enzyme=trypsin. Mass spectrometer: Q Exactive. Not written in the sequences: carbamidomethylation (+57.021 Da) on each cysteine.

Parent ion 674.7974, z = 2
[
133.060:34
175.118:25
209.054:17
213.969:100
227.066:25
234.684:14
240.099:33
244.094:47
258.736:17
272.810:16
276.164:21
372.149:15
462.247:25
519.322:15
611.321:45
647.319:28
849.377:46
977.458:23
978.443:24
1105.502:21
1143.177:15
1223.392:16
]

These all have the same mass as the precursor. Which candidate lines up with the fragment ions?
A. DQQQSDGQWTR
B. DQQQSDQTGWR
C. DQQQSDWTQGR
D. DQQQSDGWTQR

Which one? A, DQQQSDGQWTR.

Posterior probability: 99%
Explained peaks:
244.094 b2
849.377 y7
647.319 y5
175.118 y1
227.066 b2-NH3
462.247 y3
977.458 y8
276.164 y2
1105.502 y9
372.149 b3